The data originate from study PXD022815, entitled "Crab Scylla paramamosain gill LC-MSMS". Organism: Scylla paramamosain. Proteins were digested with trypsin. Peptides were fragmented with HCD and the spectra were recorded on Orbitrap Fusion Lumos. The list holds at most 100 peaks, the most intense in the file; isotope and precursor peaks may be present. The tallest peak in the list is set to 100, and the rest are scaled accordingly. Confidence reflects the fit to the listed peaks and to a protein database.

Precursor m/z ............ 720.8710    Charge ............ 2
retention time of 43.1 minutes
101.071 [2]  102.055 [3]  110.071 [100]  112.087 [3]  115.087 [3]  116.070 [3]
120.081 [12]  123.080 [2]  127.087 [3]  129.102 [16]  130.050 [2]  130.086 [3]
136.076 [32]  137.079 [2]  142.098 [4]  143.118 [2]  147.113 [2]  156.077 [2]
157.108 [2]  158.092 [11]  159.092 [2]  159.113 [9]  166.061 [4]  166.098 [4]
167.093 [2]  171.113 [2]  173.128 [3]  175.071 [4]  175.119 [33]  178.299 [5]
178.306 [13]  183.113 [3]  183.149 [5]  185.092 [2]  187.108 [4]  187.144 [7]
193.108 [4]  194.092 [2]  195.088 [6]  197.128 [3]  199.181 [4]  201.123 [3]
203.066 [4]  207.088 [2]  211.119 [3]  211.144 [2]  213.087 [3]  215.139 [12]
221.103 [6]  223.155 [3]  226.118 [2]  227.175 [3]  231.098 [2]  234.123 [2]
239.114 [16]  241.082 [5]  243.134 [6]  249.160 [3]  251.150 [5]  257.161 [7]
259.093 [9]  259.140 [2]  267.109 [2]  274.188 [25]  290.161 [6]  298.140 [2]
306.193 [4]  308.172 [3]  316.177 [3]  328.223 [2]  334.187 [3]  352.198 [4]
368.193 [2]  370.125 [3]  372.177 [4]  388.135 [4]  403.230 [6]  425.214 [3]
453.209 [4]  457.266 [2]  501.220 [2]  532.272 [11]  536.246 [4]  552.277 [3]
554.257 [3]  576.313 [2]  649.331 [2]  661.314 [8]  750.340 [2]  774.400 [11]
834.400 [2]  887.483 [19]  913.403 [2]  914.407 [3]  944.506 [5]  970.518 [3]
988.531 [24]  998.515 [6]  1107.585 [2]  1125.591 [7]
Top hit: DSIHTLIEEEVR
Confidence: very strong, 99%
Modified residues: none
Molecular formula: C61H101N17O23
Theoretical neutral mass: 1439.7256 Da
Explained intensity: 66%
Backbone bonds with an ion: 10 of 11
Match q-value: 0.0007
Protein: palmitoyl-protein hydrolase (O3P69_002570, A0AAW0UNW6)
Species: Scylla paramamosain
Precursor neutral mass: 1439.727 Da
Order not fixed by the main ion series: D1-S2
Interpreted peaks: 175.119 (y1 +R) | 274.188 (y2 +V) | 403.230 (y3 +E) | 532.272 (y4 +E) | 661.314 (y5 +E) | 774.400 (y6 +I) | 887.483 (y7 +L) | 988.531 (y8 +T) | 1125.591 (y9 +H) | 203.066 (b2 +DS) | 453.209 (b4 +IH) | 554.257 (b5 +T) | 157.108 (y1-H2O) | 158.092 (y1-NH3) | 257.161 (y2-NH3) | 970.518 (y8-H2O) | 1107.585 (y9-H2O) | 298.140 (b3-H2O) | 536.246 (b5-H2O) | 649.331 (b6-H2O) | 175.071 (a2) | 425.214 (a4) | 173.128 (int. SI-CO) | 183.113 (int. SI-H2O) | 187.144 (int. TL-CO) | 197.128 (int. TL-H2O) | 199.181 (int. LI-CO) | 201.123 (int. SI) | 211.119 (int. HT-CO) | 215.139 (int. TL) | 221.103 (int. HT-H2O) | 223.155 (int. IH-CO) | 227.175 (int. LI) | 231.098 (int. EE-CO) | 239.114 (int. HT) | 241.082 (int. EE-H2O) | 243.134 (int. IE) | 251.150 (int. IH) | 259.093 (int. EE) | 328.223 (int. TLI) | 334.187 (int. IHT-H2O) | 352.198 (int. IHT) | 370.125 (int. EEE-H2O) | 372.177 (int. IEE) | 388.135 (int. EEE) | 457.266 (int. TLIE) | 501.220 (int. IEEE) | 102.055 (immonium E) | 110.071 (immonium H) | 112.087 (immonium R-NH3)